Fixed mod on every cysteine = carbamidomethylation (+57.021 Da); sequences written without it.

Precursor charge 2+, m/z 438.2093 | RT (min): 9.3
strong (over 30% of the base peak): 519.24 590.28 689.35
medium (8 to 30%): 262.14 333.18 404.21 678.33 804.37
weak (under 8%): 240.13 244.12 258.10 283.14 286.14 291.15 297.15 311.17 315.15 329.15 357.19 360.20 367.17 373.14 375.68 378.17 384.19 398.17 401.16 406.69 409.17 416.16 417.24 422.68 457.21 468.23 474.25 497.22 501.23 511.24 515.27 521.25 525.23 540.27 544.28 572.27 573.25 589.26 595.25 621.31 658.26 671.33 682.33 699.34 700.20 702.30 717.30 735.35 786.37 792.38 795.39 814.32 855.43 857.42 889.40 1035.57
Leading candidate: ADVADAADK (confident)
Theoretical neutral mass: 874.4032 Da | Error: +0.9 ppm | Explained intensity: 72% | Protein match: Aconitate hydratase A (SAMN05444388_11334, A0A1M5U8C6) | Protein positions: 281-289
Ion assignments:
  262.14 y2
  286.14 b3
  329.15 internal ADAA
  333.18 y3
  401.16 internal DVAD
  404.21 y4
  501.23 y5-H2O
  519.24 y5
  525.23 b6-H2O
  572.27 y6-H2O
  573.25 y6-NH3
  590.28 y6
  671.33 y7-H2O
  689.35 y7
  786.37 y8-H2O
  804.37 y8

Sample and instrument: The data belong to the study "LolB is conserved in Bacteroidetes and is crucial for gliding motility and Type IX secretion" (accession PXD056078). Biological source: Flavobacterium johnsoniae. Proteins were digested with trypsin. Data acquired on timsTOF Pro.